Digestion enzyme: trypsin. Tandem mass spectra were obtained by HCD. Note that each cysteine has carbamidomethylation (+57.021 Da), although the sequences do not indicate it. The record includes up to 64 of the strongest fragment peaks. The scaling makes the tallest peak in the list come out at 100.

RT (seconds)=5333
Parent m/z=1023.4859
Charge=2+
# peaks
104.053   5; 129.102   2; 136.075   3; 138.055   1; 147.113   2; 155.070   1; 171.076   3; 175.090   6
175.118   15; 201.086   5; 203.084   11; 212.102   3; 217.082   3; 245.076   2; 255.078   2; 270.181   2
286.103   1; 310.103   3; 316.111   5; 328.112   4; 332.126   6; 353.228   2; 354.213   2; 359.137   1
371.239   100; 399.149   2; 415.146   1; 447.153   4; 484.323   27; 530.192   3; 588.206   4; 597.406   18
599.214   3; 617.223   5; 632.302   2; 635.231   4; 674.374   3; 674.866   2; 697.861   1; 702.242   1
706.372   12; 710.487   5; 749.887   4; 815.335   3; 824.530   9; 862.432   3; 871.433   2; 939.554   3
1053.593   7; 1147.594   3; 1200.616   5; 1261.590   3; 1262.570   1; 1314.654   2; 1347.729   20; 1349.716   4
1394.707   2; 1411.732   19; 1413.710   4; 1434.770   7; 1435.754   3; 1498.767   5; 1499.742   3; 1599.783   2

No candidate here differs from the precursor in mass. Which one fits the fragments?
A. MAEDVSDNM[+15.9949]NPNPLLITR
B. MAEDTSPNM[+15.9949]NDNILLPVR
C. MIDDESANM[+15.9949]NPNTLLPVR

Choose B, MAEDTSPNM[+15.9949]NDNILLPVR. Number of matched b and y ions: 5 for A, 16 for B and 4 for C.

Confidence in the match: confident
Assigned peaks: {"y1": 175.12, "y3": 371.24, "y4": 484.32, "y5": 597.41, "y6": 710.49, "y7": 824.53, "y8": 939.55, "y9": 1053.59, "y12": 1411.73, "y12++": 706.37, "y13": 1498.77, "y13++": 749.89, "b2": 203.08, "b3": 332.13, "b4": 447.15, "b6": 635.23, "y3-H2O": 353.23, "y3-NH3": 354.21, "y12-CH4SO": 1347.73, "y12-NH3": 1394.71, "y12-CH4SO++": 674.37, "y12-NH3++": 697.86, "y13-CH4SO": 1434.77, "b5-H2O": 530.19, "b6-H2O": 617.22, "a2": 175.09, "internal AE": 201.09, "internal PN": 212.10, "internal DT": 217.08, "internal ED": 245.08, "internal AED": 316.11, "internal PNM[+15.9949]": 359.14, "internal PNM[+15.9949]ND": 588.21, "imm. M": 104.05}